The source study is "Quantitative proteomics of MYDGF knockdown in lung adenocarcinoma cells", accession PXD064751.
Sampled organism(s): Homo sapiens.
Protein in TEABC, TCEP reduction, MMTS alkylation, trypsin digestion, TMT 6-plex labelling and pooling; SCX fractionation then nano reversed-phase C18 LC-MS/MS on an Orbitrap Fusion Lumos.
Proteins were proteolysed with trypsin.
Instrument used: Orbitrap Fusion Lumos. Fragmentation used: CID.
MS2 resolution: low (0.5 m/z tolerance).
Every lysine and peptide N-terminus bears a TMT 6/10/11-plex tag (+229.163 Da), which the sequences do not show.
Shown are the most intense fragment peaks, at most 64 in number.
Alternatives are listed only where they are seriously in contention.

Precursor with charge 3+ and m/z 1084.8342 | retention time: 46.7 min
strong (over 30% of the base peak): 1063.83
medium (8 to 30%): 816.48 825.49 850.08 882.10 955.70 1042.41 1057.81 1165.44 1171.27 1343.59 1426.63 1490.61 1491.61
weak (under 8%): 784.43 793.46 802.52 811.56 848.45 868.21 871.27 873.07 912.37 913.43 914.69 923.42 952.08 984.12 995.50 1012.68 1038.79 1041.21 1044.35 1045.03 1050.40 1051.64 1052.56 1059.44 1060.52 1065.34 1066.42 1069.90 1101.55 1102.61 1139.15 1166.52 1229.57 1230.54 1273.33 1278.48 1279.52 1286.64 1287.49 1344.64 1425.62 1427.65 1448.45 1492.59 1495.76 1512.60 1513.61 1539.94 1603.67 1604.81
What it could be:
- EGSGGGGGM[Oxidation]DDIFSHIFGGGLFGFM[Oxidation]GNQSR, near certain
PTMs: oxidation on M9 and oxidation on M25
Chemical formula: C137[13C]4H207N38[15N]O46S2
Share of listed intensity explained: 45%
Bonds covered: 12 of 29
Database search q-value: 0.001
From protein: DnaJ homolog subfamily A member 2 (DNAJA2, O60884)
Neutral mass: 3251.481 Da
Order not fixed by the main ion series: E1-D10, G20-L21, G23-R30
Fragment ions: 802.52 [y15^2+], 816.48 [b15-18^2+ or y22-18^3+], 825.49 [b15^2+], 882.10 [b16^2+], 912.37 [y8], 913.43 [y8 M+1], 955.70 [b17^2+], 1042.41 [y9-17], 1050.40 [b10], 1059.44 [y9], 1060.52 [y9 M+1], 1165.44 [b11], 1166.52 [b11 M+1], 1171.27 [b22^2+], 1229.57 [y11], 1278.48 [b12], 1286.64 [y12], 1343.59 [y13], 1344.64 [y13 M+1], 1425.62 [b13], 1490.61 [y14], 1491.61 [y14 M+1], 1512.60 [b14], 1603.67 [y15], 1604.81 [y15 M+1]